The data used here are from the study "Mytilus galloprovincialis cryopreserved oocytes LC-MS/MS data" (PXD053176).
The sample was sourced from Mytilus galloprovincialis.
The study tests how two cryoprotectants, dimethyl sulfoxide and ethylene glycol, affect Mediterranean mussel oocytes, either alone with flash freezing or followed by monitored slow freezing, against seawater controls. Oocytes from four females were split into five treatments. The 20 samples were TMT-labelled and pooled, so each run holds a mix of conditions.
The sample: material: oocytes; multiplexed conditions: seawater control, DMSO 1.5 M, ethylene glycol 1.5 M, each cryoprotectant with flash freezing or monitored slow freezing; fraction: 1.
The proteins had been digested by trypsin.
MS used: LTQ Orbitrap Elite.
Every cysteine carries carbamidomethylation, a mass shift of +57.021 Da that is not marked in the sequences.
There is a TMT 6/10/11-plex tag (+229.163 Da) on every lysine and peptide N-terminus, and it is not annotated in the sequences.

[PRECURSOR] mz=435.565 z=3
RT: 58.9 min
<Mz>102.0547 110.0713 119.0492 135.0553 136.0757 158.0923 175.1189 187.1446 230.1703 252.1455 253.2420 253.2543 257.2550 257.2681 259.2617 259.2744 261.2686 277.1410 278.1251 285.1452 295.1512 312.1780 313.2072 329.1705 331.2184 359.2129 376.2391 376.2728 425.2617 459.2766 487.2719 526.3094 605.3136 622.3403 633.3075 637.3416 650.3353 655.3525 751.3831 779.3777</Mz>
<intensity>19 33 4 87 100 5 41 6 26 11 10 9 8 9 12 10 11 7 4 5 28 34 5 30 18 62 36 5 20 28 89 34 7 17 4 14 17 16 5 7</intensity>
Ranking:
- EQYETIHR, 99%
Modifications: only the fixed ones | Elemental formula: C54[13C]4H90N15[15N]O18 | Theoretical neutral mass: 1303.6724 Da | Explained intensity: 69% | Bond coverage: 7 of 7 | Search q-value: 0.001 | Protein's organism: Mytilus galloprovincialis | Order not shown by the fragments: none
Fragment ions:
175.1189 → y1
312.1780 → y2
425.2617 → y3
526.3094 → y4
655.3525 → y5
359.2129 → b1
487.2719 → b2
650.3353 → b3
779.3777 → b4
158.0923 → y1-NH3
295.1512 → y2-NH3
637.3416 → y5-H2O
633.3075 → b3-NH3
331.2184 → a1
459.2766 → a2
622.3403 → a3
751.3831 → a4
102.0547 → immonium E
110.0713 → immonium H
136.0757 → immonium Y
230.1703 → intact tag